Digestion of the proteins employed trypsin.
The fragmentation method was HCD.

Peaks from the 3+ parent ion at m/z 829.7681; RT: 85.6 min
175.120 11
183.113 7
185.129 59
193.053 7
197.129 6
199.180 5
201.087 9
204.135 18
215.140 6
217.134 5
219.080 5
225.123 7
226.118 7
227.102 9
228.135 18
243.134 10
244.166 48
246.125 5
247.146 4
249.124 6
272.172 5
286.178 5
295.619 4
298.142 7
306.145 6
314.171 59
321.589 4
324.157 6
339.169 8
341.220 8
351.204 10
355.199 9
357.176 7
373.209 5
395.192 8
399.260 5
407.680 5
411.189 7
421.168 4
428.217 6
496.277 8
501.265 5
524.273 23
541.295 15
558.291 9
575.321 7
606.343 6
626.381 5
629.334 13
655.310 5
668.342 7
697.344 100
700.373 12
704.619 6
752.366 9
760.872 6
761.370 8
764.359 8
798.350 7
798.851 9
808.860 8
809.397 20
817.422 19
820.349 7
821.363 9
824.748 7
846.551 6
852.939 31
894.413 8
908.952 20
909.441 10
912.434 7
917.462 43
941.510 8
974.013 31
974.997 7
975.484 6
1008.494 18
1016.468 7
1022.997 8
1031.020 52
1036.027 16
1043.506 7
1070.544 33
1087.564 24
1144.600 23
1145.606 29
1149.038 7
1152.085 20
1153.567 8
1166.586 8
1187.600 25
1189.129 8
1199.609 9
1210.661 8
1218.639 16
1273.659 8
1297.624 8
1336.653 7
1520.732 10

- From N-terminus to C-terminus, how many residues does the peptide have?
  Residue count: 23.

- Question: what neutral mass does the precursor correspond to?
  2486.282 Da = 3 × (m/z − 1.00728).

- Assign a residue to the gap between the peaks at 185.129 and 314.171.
  A gap of 129.042 fits glutamate (E), residue mass 129.043.

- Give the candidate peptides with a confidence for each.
  IAELNLEALANHQEIQAAGQEPK
Conf.: confident, 99%

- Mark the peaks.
  y2 244.17, y3 373.21, y4 501.27, y5 558.29, y6 629.33, y7 700.37, y9 941.51, y10 1070.54, y12++ 668.34, y14 1520.73, y14++ 760.87, y15++ 817.42, y16++ 852.94, y17++ 917.46, y18++ 974.01, y19++ 1031.02, y20++ 1087.56, y21++ 1152.09, y22++ 1187.60, b2 185.13, b3 314.17, b5 541.30, y3-H2O 355.20, y14-NH3++ 752.37, y17-NH3++ 908.95, b5-NH3 524.27, a3 286.18, int(AE) 201.09, int(EL-CO) 215.14, int(EL-H2O) 225.12, int(EP) 227.10, int(LN) 228.14, int(EL) 243.13, int(ELN-H2O) 339.17, int(LNL) 341.22, int(ELN) 357.18, int(AELN) 428.22, y14++ 13C 761.37

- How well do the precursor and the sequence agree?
  Calc. m/z 829.7661, error +2.4 ppm.